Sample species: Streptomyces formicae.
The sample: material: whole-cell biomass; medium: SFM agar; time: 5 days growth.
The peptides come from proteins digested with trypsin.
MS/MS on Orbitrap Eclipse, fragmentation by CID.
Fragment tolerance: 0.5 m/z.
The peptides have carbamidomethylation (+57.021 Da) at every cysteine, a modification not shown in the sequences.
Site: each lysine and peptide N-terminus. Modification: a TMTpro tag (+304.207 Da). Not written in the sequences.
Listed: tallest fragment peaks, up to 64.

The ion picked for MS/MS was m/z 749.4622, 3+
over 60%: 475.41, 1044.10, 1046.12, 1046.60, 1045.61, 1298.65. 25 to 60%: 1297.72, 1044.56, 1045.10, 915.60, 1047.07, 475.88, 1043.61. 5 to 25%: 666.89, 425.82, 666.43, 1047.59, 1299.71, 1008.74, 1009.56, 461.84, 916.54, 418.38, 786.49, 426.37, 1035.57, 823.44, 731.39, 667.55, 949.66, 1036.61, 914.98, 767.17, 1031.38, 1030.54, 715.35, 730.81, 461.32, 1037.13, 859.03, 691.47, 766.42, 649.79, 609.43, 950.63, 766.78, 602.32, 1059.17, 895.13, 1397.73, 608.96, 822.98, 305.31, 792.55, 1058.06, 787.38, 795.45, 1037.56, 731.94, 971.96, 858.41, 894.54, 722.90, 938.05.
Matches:
  LKVPGLDEALAASVVR - 99%
Modified residues: only the fixed ones | Calculated monoisotopic mass: 2245.3655 Da | Mass error: -0.3 ppm | Cleavages seen: 11 of 15 | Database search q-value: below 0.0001 | From protein: MoxR-like ATPase (KY5_0457, A0A291Q1V2) | Residues: 209-224 | Species: Streptomyces formicae | Precursor neutral mass: 2245.365 Da | Residues the ladder does not order: P4-L6, A12-S13
Assigned peaks: 418.38: b1, 425.82: b2^2, 475.41: b3^2, 602.32: y6, 608.96: b6^2, 666.89: b7^2, 715.35: y7, 731.39: b8^2, 766.42: b9^2, 786.49: y8, 787.38: y8 isotope, 823.44: b10^2, 859.03: b11^2, 914.98: y15^2, 915.60: y9, 916.54: y9 isotope, 938.05: b13^2, 949.66: b3, 950.63: b3 isotope, 1030.54: y10, 1037.13: b15^2, 1297.72: y13